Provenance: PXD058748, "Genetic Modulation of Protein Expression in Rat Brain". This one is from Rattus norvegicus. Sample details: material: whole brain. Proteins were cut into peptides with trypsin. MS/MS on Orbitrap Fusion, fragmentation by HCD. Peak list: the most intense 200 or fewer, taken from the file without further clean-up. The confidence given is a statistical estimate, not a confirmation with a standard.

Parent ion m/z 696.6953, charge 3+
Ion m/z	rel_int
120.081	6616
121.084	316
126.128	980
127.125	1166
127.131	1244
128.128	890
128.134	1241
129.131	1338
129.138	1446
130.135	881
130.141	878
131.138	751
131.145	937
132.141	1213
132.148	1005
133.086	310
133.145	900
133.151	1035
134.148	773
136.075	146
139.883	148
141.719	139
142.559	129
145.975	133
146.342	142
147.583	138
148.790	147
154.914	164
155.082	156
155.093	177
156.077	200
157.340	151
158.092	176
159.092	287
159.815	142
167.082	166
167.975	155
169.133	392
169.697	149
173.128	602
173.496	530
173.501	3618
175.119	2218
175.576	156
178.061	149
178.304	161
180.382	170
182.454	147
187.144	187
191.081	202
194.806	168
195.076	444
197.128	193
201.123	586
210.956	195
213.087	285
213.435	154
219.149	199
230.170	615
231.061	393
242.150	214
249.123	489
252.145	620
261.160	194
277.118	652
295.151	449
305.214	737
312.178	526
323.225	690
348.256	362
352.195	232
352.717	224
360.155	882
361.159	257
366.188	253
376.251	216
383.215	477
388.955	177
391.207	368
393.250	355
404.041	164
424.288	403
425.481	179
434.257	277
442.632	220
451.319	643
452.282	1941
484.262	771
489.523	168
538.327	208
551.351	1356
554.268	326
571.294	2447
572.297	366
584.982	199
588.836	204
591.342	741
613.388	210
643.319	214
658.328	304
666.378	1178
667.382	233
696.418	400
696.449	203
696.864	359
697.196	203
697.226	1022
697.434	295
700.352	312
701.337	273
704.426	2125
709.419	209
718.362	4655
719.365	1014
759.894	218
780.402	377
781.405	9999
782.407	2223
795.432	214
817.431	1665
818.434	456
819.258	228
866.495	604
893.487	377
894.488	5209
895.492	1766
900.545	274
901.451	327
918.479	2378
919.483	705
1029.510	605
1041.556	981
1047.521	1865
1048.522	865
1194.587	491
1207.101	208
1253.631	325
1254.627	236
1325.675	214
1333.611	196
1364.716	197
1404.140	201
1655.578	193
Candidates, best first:
1. (+304.21)-FVDDLFETVFSTAHR (prob. 99%)
Modifications: a TMTpro tag on the N-terminus
Formula: C90[13C]7H143N21[15N]2O28
Precursor error: -0.4 ppm
Share of listed intensity explained: 74%
Cleavages seen: 14 of 14
Observed mass: 2087.064 Da
Peaks accounted for:
175.119 → y1+
312.178 → y2+
383.215 → y3+
484.262 → y4+
571.294 → y5+
718.362 → y6+
817.431 → y7+
918.479 → y8+
1047.521 → y9+
1194.587 → y10+
452.282 → b1+
551.351 → b2+
666.378 → b3+
781.405 → b4+
894.488 → b5+
1041.556 → b6+
158.092 → y1-NH3+
295.151 → y2-NH3+
366.188 → y3-NH3+
554.268 → y5-NH3+
700.352 → y6-H2O+
701.337 → y6-NH3+
901.451 → y8-NH3+
1029.510 → y9-H2O+
1253.631 → b8-H2O+
424.288 → a1+
866.495 → a5+
173.128 → internal TV-CO
201.123 → internal TV
231.061 → internal DD
249.123 → internal FE-CO
261.160 → internal LF
277.118 → internal FE
120.081 → immonium F
305.214 → tag ion
126.128 → reporter
127.125 → reporter
127.131 → reporter
128.128 → reporter
128.134 → reporter
129.131 → reporter
129.138 → reporter
130.135 → reporter
130.141 → reporter
131.138 → reporter
131.145 → reporter
132.141 → reporter
132.148 → reporter
133.145 → reporter
133.151 → reporter
134.148 → reporter
121.084 → immonium F 13C
572.297 → y5+ 13C
667.382 → b3+ 13C
719.365 → y6+ 13C
782.407 → b4+ 13C
818.434 → y7+ 13C
895.492 → b5+ 13C
919.483 → y8+ 13C
1048.522 → y9+ 13C
1254.627 → b8-H2O+ 13C